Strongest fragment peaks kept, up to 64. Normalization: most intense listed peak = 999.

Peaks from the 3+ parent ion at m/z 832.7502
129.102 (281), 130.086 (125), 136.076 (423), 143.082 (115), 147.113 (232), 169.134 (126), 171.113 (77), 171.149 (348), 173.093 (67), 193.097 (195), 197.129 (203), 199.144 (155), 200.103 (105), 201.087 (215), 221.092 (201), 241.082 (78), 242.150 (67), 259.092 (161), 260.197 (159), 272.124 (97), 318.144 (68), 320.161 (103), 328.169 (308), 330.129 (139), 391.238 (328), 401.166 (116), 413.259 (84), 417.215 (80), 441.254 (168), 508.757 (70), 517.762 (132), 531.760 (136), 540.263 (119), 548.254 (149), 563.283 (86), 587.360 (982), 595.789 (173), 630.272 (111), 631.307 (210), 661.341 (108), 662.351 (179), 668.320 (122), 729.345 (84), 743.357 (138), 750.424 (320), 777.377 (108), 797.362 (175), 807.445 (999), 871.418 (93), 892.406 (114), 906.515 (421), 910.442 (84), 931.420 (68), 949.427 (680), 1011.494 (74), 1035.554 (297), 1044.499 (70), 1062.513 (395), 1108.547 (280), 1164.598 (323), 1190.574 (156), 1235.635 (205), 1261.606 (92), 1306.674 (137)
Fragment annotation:
- y7, 807.445
- y5, 587.360
- b9, 949.427
- imm(Y), 136.076
- y8, 906.515
- b10, 1062.513
- y3, 391.238
- y10, 1164.598
- y6, 750.424
- internal-PVM, 328.169
- y9, 1035.554
- y1-H2O, 129.102
- y1, 147.113
- internal-AE, 201.087
- b12 2+, 631.307
- y11, 1235.635
- internal-PV, 197.129
- b2, 221.092
- a2, 193.097
- b6, 662.351
- b11 2+, 595.789
- internal-PVMI, 441.254
- internal-EE, 259.092
- y2, 260.197
- b11, 1190.574
- internal-DVD, 330.129
- y12, 1306.674
- b10 2+, 531.760
- internal-PV-CO, 169.134
- y1-NH3, 130.086
- internal-DDGL, 401.166
- internal-AA, 143.082
- b8, 892.406
- b7, 777.377
- internal-QA, 200.103
- b3, 320.161
- internal-AAE, 272.124
- b12, 1261.606
- b5, 563.283
- internal-VGYP, 417.215
- internal-EE-H2O, 241.082
- internal-GL, 171.113
- b10-H2O, 1044.499
- b9-H2O, 931.420
- internal-GYP, 318.144
- internal-AE-CO, 173.093
- internal-LQ, 242.150
Possible identities:
#1 GYVKDVDDGLQAAEEVGYPVMIK (99%)
Modifications: none; Intensity explained: 82%; Bond coverage: 19 of 22; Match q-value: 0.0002; Source protein: Acetyl-CoA carboxylase 1 (ACACA, Q13085); Taxon: Homo sapiens; Precursor neutral mass: 2495.229 Da; Stretches of unproven order: G1-Y2, K4-D5, P19-V20

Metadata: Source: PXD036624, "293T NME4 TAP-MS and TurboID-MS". The origin of the sample is Homo sapiens. Sample details: strain: HEK293T; material: cells; treatment: bait: NME4. Digestion was done with trypsin. The fragmentation method was HCD, and the measurements were made on Q Exactive HF.